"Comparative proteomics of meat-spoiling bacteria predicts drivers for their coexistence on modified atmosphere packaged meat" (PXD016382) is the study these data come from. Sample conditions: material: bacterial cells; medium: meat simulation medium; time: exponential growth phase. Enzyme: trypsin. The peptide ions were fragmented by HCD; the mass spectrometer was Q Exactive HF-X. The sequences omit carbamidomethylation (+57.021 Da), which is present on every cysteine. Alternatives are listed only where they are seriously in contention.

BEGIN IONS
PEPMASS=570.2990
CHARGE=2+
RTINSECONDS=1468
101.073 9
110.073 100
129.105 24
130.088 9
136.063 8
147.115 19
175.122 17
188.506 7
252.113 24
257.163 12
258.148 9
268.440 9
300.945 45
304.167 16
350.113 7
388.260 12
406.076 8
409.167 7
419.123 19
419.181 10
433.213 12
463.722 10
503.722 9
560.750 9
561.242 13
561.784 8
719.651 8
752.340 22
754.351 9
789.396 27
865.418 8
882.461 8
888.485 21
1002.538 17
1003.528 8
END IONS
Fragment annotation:
| m/z | ion |
|---|---|
| 147.12 | y1 +K |
| 388.26 | y3 +LQ |
| 789.40 | y7 |
| 888.49 | y8 +V |
| 1002.54 | y9 +N |
| 252.11 | b2 +HN |
| 752.34 | b7 |
| 865.42 | b8 +L |
| 433.21 | b8++ |
| 129.11 | y1-H2O |
| 130.09 | y1-NH3 |
| 257.16 | y2-H2O |
| 258.15 | y2-NH3 |
| 561.78 | p-NH3++ |
| 101.07 | immonium Q |
| 110.07 | immonium H |
Peptide: HNVNASELQK (90%)
Chemical formula: C47H78N16O17
Precursor error: +9.1 ppm
Bonds covered: 6 of 9
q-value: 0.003
Stretches of unproven order: N4-E7